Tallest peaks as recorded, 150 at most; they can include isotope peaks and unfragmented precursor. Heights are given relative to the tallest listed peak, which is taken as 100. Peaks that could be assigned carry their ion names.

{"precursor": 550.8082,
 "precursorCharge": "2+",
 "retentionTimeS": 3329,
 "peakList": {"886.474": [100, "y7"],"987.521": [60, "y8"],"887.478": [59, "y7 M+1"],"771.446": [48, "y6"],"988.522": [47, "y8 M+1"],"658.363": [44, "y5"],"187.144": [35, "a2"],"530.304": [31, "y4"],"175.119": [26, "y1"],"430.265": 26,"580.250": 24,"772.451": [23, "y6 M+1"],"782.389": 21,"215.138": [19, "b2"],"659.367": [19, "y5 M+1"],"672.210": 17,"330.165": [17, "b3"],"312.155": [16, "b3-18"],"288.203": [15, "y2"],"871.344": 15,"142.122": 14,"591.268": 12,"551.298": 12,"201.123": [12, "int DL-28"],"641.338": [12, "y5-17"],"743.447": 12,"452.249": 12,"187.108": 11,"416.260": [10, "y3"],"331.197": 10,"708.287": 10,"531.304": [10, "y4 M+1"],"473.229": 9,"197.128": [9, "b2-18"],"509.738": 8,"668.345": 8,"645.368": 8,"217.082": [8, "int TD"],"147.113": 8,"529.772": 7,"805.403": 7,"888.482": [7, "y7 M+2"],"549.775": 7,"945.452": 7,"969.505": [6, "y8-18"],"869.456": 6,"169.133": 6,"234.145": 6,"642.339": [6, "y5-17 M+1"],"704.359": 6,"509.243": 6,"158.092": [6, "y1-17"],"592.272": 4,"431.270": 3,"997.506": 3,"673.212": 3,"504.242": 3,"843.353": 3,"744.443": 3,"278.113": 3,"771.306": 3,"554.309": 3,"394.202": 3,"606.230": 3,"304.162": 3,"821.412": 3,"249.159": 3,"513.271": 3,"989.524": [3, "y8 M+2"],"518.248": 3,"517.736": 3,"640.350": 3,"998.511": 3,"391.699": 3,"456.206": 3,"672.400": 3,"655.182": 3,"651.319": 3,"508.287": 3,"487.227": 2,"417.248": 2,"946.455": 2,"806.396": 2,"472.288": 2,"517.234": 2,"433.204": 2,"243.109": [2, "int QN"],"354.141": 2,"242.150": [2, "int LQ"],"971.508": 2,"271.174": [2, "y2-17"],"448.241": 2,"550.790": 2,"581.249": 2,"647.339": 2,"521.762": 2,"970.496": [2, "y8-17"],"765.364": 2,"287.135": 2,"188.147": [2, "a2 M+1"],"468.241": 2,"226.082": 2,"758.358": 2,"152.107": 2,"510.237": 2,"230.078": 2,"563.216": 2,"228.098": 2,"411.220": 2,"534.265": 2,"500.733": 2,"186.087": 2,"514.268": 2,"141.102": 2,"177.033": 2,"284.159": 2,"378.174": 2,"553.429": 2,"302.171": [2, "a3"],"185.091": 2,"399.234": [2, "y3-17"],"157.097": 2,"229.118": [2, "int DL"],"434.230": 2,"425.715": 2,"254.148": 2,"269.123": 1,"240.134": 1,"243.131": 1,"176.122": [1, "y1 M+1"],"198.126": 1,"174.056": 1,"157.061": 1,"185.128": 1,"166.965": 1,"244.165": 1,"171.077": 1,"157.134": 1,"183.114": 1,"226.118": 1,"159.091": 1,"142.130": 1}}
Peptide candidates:
- ITDLQNQLR (0.99)
Monoisotopic mass: 1099.5986 Da; Mass error: +3.0 ppm; Explained intensity: 59%; Cleavages seen: 8 of 8; Protein: Hyaluronan-mediated motility receptor (Hmmr, P97779); Position in protein: 322-330; Taxon: Rattus norvegicus; Measured neutral mass: 1099.602 Da

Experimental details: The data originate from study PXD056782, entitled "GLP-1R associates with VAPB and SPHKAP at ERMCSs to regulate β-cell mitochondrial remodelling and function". The sample is from Rattus norvegicus. Protein digestion was performed with trypsin. Peptides were fragmented with HCD and the spectra were recorded on Q Exactive.